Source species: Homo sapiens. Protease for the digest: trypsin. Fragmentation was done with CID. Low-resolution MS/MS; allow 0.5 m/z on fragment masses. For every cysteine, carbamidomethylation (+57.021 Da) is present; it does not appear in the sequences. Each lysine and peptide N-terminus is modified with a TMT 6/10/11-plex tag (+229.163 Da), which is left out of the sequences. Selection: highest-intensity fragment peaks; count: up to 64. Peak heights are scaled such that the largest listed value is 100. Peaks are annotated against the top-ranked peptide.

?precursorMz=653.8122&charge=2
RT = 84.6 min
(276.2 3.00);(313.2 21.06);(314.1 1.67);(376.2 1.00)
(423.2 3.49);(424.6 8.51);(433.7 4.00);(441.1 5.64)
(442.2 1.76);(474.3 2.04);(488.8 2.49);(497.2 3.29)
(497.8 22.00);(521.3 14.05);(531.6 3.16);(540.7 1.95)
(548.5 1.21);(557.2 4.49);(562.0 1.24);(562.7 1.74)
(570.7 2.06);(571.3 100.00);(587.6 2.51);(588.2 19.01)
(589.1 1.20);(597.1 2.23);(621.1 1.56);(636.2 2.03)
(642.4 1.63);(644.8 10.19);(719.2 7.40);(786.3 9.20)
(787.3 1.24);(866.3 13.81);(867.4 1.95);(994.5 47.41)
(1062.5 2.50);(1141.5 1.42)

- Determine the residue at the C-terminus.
  Phenylalanine [F].

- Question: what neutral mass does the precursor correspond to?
  The neutral mass is 1305.610 Da, from (m/z − 1.00728) × 2.

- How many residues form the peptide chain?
  Peptide length = 8 residues.

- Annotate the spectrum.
  y2 +FF (313.2), y3 +Q (441.1), y4 +F (588.2), y6 +PT (786.3), b2 +CM (521.3), b4 +PT (719.2), b5 +F (866.3), b6 +Q (994.5), b7 +F (1141.5), y3-H2O (423.2), p-H2O++ (644.8), y3 iso1 (442.2), y4 iso1 (589.1), y6 iso1 (787.3), b5 iso1 (867.4)

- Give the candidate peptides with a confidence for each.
  CMPTFQFF
Probability: 99%

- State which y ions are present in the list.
  y2, y3, y4 and y6.

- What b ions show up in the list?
  b2, b4, b5, b6 and b7.